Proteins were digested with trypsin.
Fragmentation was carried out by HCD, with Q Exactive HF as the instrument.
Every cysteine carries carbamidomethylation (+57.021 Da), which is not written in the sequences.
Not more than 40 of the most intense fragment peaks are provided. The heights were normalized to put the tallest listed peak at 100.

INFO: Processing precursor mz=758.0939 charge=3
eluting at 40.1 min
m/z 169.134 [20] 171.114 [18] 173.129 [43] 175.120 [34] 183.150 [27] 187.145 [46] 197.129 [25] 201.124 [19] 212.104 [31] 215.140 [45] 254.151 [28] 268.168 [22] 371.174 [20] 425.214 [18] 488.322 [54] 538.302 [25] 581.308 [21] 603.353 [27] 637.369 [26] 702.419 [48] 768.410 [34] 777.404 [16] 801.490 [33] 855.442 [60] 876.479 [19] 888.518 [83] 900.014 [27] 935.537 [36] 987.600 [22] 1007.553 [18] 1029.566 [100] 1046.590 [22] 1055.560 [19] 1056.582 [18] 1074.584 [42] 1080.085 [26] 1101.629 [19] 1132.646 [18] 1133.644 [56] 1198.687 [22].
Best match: ITGMAFRVPTPNVSVVDLTVR
How sure: near certain, 99%
Modifications: none
Chemical formula: C101H170N28O29S
Mass error: +8.3 ppm
Intensity explained: 69%
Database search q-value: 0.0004
Peaks accounted for: 173.13: internal TV-CO | 175.12: y1 | 187.15: a2 | 197.13: b2-H2O | 201.12: internal TV | 212.10: internal PN | 215.14: b2 | 254.15: b3-H2O | 488.32: y4 | 603.35: y5 | 702.42: y6 | 777.40: b7 | 801.49: y7 | 876.48: b8 | 888.52: y8 | 900.01: y16++ | 935.54: y17++ | 987.60: y9 | 1029.57: y19++ | 1046.59: a10 | 1056.58: b10-H2O | 1074.58: b10 | 1080.09: y20++ | 1101.63: y10 | 1198.69: y11